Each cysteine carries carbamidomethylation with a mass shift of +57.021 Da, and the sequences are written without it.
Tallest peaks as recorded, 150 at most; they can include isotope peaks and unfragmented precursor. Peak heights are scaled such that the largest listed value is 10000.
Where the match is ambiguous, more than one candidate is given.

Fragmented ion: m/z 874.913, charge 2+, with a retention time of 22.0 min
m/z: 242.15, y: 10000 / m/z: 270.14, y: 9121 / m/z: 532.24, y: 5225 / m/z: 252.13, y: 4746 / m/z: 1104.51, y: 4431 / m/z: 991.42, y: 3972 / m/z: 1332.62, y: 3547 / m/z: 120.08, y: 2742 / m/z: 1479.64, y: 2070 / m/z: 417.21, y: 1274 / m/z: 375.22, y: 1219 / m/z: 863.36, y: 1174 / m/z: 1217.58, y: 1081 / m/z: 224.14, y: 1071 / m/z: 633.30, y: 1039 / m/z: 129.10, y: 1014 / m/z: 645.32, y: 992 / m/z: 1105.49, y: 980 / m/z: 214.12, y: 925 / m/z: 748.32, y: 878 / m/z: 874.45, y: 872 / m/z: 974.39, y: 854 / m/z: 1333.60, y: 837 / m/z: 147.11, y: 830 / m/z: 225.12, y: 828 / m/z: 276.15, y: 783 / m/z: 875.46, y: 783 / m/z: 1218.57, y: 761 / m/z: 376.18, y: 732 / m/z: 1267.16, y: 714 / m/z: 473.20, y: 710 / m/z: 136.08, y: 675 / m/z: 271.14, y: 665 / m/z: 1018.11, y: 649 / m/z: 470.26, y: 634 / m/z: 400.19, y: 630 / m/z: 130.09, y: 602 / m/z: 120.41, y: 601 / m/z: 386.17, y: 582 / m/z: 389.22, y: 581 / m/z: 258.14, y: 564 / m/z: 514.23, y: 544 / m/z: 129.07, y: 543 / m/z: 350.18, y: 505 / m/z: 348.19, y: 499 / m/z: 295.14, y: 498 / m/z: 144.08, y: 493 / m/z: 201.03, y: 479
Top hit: (+42.01)-NLFDLLQDDEEVEK
P(correct): 0.85
Competing matches: anything else 0.15
PTMs: acetylation on the N-terminus
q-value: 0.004
Protein's organism: Dictyostelium discoideum
Observed mass: 1747.811 Da
Residues whose order the peaks leave open: N1-L2
Annotation: imm. F (120.08); a1 (129.07); y1-H2O (129.10); y1-NH3 (130.09); y1 (147.11); a2 (242.15); b2-H2O (252.13); y2-H2O (258.14); b2 (270.14); y2 (276.15); y3 (375.22); int(LFD) (376.18); a3 (389.22); b3-NH3 (400.19); b3 (417.21); int(DLLQ) (470.26); b4-H2O (514.23); b4 (532.24); y5 (633.30); b5 (645.32); y6 (748.32); y7 (863.36); y8-NH3 (974.39); y8 (991.42); y9 (1104.51); y10 (1217.58); y11 (1332.62)

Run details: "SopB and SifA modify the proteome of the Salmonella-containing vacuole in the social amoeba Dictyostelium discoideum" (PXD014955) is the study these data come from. The study's record names Dictyostelium discoideum and Salmonella enterica subsp. enterica serovar Typhimurium str. 14028S. Experimental condition: fraction: gel slice 7. Cleavage enzyme: trypsin. The mass spectrometer used was Q Exactive, with HCD as the fragmentation method.